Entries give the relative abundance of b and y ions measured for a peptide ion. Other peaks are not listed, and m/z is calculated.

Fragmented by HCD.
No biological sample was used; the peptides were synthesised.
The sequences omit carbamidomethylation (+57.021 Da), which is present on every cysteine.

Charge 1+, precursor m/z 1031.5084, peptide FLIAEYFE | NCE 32
148.060 40 y1
261.160 999 b2
295.129 420 y2
374.244 490 b3
445.281 200 b4
458.192 140 y3
574.324 190 b5
587.235 30 y4
737.387 60 b6
771.356 40 y6

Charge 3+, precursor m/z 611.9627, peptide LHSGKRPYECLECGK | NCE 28
147.113 30 y1
204.134 50 y2
251.150 450 b2
338.182 70 b3
364.165 100 y3
493.208 20 y4
578.244 10 y9++
606.292 719 y5
614.798 10 b10++
656.295 40 y10++
720.342 10 y11++
735.862 30 b12++
748.853 170 y12++
766.322 20 y6
792.369 999 y13++
815.877 10 b13++
844.388 10 b14++
860.898 40 y14++
1155.481 20 y9

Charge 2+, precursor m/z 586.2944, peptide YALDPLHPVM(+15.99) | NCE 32
166.053 270 y1
235.108 999 b2
265.122 30 y2
355.189 160 y6++
362.174 440 y3
412.702 20 y7++
463.219 350 b4
499.233 210 y4
560.271 20 b5
612.317 40 y5
673.356 20 b6
709.370 999 y6
810.414 30 b7
824.397 380 y7
937.481 370 y8
1008.518 170 y9

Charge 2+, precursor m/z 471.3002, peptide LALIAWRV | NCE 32
185.128 529 b2
274.187 30 y2
298.213 240 b3
322.698 20 y5++
411.297 10 b4
460.267 180 y3
531.304 999 y4
644.388 739 y5
757.472 649 y6
828.509 340 y7

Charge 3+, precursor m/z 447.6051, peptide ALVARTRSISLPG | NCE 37
173.092 999 y2
185.128 100 b2
284.197 30 b3
384.746 60 b7++
428.262 70 b8++
484.804 60 b9++
511.335 20 b5
528.320 799 b10++
578.844 80 y11++
584.862 200 b11++
635.385 10 y12++
1055.632 40 b10

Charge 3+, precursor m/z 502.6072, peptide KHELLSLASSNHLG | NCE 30
189.123 60 y2
254.648 30 b4++
266.161 70 b2
307.648 100 y6++
311.190 70 b5++
326.182 210 y3
343.167 60 y7++
354.706 200 b6++
395.204 50 b3
411.248 200 b7++
440.225 100 y4
446.766 100 b8++
490.282 40 b9++
508.288 120 b4
527.257 270 y5
614.289 999 y6
621.372 210 b5
659.349 30 b12++
685.326 839 y7
708.404 569 b6
798.410 120 y8
821.488 240 b7
885.442 80 y9
892.525 50 b8

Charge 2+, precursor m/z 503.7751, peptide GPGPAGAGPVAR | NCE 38
155.081 410 b2
175.119 180 y1
212.103 160 b3
246.156 50 y2
309.156 40 b4
380.193 70 b5
398.227 250 y9++
426.738 20 y10++
437.214 20 b6
442.277 120 y4
475.264 60 y11++
499.299 410 y5
570.336 230 y6
627.357 999 y7
698.394 659 y8
795.447 360 y9
852.469 839 y10

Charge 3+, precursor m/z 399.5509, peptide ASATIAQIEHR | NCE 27
156.593 10 y2++
159.076 380 b2
175.119 160 y1
230.114 10 b3
277.656 20 y4++
312.178 320 y2
331.161 30 b4
341.685 80 y5++
377.204 400 y6++
433.746 290 y7++
441.220 340 y3
444.245 30 b5
484.270 310 y8++
515.282 10 b6
519.788 260 y9++
554.305 559 y4
563.304 160 y10++
682.363 440 y5
753.400 999 y6
866.484 170 y7
967.532 40 y8

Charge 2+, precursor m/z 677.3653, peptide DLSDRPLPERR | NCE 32
175.119 999 y1
331.220 136 y2
384.230 45 y6++
462.280 545 y7++
587.278 136 b5
590.309 136 b10++
619.852 500 y10++
767.452 91 y6
1023.511 182 b9
1179.612 318 b10

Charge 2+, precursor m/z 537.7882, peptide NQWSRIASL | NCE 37
132.102 230 y1
219.134 270 y2
243.109 240 b2
336.664 30 b5++
559.356 50 y5
646.388 609 y6
672.321 100 b5
785.405 40 b6
832.468 999 y7
856.442 40 b7
943.474 130 b8

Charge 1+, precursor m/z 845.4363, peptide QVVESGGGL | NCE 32
189.123 250 y2
228.134 999 b2
303.166 260 y4
327.203 559 b3
390.198 559 y5
456.245 360 b4
519.241 280 y6
600.299 220 b6
618.309 250 y7

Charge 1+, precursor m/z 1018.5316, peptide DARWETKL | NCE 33
187.071 50 b2
260.197 60 y2
343.172 270 b3
361.245 80 y3
490.287 30 y4
529.252 40 b4
658.294 210 b5
676.366 70 y5
759.342 50 b6
832.468 40 y6
887.437 440 b7
903.505 999 y7

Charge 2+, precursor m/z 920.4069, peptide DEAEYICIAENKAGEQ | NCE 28
147.076 519 y1
245.077 619 b2
276.119 40 y2
316.114 629 b3
333.140 80 y3
404.178 100 y4
445.157 879 b4
532.273 260 y5
560.259 70 y10++
608.220 649 b5
616.801 20 y11++
646.315 450 y6
698.332 20 y12++
721.304 290 b6
775.358 410 y7
846.395 999 y8
881.335 190 b7
959.479 380 y9
994.419 90 b8
1065.456 50 b9
1119.510 979 y10
1232.594 400 y11
1395.657 150 y12
1507.673 30 b13
1524.700 20 y13

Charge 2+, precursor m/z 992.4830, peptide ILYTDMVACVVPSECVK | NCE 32
147.113 20 y1
227.175 160 b2
390.239 20 b3
406.212 100 y3
535.254 40 y4
606.313 40 b5
622.286 40 y5
719.339 999 y6
737.354 50 b6
818.408 220 y7
836.422 30 b7
907.459 10 b8
917.476 70 y8
1077.507 160 y9
1148.544 290 y10
1247.612 100 y11
1378.653 50 y12
1493.680 50 y13
1594.727 30 y14